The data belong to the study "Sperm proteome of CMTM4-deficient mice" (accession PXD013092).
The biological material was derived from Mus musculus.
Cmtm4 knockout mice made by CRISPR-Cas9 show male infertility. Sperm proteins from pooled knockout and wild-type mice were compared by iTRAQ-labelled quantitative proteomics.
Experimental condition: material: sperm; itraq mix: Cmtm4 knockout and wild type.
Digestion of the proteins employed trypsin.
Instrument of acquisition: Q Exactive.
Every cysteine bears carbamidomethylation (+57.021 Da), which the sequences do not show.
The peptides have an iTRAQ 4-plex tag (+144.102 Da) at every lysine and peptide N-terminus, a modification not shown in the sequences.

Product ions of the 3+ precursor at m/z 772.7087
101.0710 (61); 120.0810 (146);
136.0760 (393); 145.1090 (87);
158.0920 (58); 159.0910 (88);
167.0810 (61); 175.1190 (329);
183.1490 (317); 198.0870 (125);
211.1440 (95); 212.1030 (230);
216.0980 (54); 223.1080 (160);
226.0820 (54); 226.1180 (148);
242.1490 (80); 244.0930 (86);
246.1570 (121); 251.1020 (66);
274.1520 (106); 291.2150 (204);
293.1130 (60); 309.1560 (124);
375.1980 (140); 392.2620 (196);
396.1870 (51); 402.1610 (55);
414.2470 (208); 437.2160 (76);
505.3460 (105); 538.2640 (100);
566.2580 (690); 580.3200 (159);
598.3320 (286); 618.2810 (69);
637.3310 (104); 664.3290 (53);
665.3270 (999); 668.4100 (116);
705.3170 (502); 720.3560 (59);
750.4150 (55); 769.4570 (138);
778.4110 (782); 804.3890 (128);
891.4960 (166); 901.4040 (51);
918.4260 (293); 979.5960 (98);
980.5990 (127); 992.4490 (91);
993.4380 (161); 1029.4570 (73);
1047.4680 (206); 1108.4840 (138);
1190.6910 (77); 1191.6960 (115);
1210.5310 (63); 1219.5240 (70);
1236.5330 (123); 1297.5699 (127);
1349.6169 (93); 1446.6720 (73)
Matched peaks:
- y1 +R, 175.1190
- y3 +AE, 375.1980
- y5 +NE, 618.2810
- y6 +S, 705.3170
- y7 +V, 804.3890
- y8 +N, 918.4260
- y9 +E, 1047.4680
- y10 +Y, 1210.5310
- y11 +S, 1297.5699
- b1 +E, 274.1520
- b2 +Y, 437.2160
- b3 +E, 566.2580
- b4 +V, 665.3270
- b5 +L, 778.4110
- b6 +L, 891.4960
- y1-NH3, 158.0920
- y8-NH3, 901.4040
- y9-H2O, 1029.4570
- a1, 246.1570
- a3, 538.2640
- a4, 637.3310
- a5, 750.4150
- int QS-H2O, 198.0870
- int QS, 216.0980
- int SY-CO, 223.1080
- int EN-H2O, 226.0820
- int LQ, 242.1490
- int EN, 244.0930
- int SY, 251.1020
- int YE, 293.1130
- int SNEA, 402.1610
- imm Q, 101.0710
- imm Y, 136.0760
- whole tag, 145.1090
Leading candidate: EYEVLLQSYENVSNEAER 99%
Modified residues: only the fixed ones | Chemical formula: C97[13C]3H154N25[15N]O37 | Mass error: +0.2 ppm | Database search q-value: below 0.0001 | Observed mass: 2315.104 Da | Order not shown by the fragments: N14-E15, A16-E17